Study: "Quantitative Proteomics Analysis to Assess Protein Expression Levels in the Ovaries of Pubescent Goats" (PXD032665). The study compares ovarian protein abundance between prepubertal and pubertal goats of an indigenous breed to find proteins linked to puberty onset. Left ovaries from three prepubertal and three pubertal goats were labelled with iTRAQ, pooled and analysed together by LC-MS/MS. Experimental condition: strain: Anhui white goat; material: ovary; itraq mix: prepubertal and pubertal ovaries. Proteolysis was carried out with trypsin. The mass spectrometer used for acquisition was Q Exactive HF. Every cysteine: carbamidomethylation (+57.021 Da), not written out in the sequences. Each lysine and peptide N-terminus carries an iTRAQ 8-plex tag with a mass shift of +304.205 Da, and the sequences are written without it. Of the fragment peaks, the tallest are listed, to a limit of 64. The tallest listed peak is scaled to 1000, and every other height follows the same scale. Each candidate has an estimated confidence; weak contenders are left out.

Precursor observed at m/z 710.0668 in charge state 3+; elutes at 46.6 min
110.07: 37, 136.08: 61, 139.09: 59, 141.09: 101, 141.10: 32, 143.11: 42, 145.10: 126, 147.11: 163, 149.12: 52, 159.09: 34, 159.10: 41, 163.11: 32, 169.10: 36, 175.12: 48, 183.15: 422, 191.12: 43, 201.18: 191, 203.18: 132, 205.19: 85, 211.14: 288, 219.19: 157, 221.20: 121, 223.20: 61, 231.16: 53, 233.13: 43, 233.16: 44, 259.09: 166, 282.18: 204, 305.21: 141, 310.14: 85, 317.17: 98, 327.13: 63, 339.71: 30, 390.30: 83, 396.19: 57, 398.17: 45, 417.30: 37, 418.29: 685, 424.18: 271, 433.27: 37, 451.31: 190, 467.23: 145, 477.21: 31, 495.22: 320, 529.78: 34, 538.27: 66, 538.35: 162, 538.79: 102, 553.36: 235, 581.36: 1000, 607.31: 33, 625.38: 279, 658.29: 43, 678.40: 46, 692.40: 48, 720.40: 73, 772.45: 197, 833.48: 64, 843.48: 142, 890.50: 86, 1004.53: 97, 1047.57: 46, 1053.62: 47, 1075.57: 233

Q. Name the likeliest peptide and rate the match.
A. LYPPDNAPLAFSSK
Match confidence: near certain
Also possible: -

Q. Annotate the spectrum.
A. 136.08 is Y immonium, 169.10 is int. AP, 183.15 is int. PL-CO, 211.14 is int. PL, 282.18 is int. APL, 305.21 is intact tag, 310.14 is int. PPD, 327.13 is int. PDN, 390.30 is a1, 398.17 is int. PDNA, 418.29 is b1, 424.18 is int. PPDN, 451.31 is y1, 495.22 is int. PPDNA, 538.35 is y2, 553.36 is a2, 581.36 is b2, 625.38 is y3, 772.45 is y4, 843.48 is y5, 890.50 is b5, 1004.53 is b6, 1047.57 is a7, 1053.62 is y7, 1075.57 is b7